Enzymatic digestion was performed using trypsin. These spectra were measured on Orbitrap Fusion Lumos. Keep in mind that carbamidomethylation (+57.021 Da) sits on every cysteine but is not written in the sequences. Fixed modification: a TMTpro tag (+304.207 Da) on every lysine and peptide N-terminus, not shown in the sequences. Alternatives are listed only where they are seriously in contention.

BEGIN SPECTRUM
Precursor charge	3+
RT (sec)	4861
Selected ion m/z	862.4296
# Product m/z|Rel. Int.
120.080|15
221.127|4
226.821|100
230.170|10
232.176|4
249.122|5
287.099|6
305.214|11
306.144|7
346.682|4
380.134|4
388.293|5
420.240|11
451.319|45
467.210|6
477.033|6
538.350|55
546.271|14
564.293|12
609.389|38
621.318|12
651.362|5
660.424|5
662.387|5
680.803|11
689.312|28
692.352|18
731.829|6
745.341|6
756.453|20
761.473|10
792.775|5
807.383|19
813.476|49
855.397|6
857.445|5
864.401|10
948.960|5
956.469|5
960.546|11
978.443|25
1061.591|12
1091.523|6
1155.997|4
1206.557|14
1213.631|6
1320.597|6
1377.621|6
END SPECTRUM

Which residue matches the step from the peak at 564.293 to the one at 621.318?
Spacing 57.025 -> glycine (G), residue mass 57.021.

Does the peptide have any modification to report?
Yes, the peptide has deamidation on N1.

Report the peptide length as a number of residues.
20 residues in total.

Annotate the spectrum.
451.32: y1 +K | 538.35: y2 +S | 609.39: y3 +A | 756.45: y4 +F | 813.48: y5 +G | 960.55: y6 +F | 1061.59: y7 +T | 420.24: b1 +N(deam) | 564.29: b3 +GS | 621.32: b4 +G | 692.35: b5 +A | 807.38: b6 +D | 864.40: b7 +G | 978.44: b8 +N | 1091.52: b9 +L | 1206.56: b10 +D | 1320.60: b11 +N | 1377.62: b12 +G | 221.13: int FT-CO | 249.12: int FT | 287.10: int DGN | 306.14: int GFT | 120.08: imm F | 305.21: tag ion

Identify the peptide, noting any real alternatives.
- N(deam)GSGADGNLDNGFTFGFASK | 99%

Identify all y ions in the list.
y1, y2, y3, y4, y5, y6 and y7.

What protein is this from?
Alginate export domain-containing protein (Bd3348, Q6MI29), residues 452 to 471.

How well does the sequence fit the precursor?
The mass error is -0.8 ppm, as the calculated m/z is 862.4303.